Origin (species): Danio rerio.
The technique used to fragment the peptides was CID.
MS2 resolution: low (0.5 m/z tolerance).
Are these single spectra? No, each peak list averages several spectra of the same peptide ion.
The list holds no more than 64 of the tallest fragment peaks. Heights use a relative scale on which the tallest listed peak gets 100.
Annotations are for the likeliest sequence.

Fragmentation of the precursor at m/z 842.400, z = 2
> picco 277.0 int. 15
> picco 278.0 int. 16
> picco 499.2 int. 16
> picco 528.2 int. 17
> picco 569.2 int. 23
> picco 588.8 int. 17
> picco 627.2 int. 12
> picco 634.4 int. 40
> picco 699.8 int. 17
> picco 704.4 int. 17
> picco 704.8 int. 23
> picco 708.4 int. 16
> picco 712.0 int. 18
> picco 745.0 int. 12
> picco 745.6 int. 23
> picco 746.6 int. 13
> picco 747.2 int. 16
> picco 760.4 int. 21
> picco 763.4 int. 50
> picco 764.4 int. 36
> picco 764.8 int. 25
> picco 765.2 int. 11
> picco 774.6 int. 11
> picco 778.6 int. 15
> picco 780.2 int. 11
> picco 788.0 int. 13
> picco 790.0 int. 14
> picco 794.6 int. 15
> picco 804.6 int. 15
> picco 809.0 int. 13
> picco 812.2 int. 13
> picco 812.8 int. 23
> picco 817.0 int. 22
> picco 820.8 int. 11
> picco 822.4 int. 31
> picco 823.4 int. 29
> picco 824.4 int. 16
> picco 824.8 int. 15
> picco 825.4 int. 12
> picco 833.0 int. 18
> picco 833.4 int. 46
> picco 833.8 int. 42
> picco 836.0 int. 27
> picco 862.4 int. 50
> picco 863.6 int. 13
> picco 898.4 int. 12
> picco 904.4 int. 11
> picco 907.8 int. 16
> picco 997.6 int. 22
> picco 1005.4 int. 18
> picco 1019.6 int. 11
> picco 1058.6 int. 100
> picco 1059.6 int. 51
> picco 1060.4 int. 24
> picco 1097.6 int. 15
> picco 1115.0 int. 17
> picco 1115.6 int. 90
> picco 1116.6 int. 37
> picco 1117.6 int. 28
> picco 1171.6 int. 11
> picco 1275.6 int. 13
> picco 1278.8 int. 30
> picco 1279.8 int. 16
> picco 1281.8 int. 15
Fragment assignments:
634.4,y5
763.4,y6 +E
862.4,y7 +V
1058.6,y9 +PV
1115.6,y10 +G
1278.8,y11 +Y
704.4,y12²⁺ +E
277.0,b2 +FE
569.2,b4 +EY
822.4,b7 +GPV
1097.6,y10-H2O
833.4,parent-H2O²⁺
863.6,y7 isotope
1059.6,y9 isotope
1116.6,y10 isotope
1279.8,y11 isotope
Putative IDs:
1) FEEYGPVVEC(cam)DIVK, 0.99
Formula: C76H114N16O25S
Theoretical neutral mass: 1682.7862 Da
Share of listed intensity explained: 43%
Cleavages seen: 7 of 13
Protein: RNA-binding protein 4.1 (rbm4.1, Q6IQ97)
Protein's organism: Danio rerio
Order not shown by the fragments: F1-E2, P6-V7, C10-K14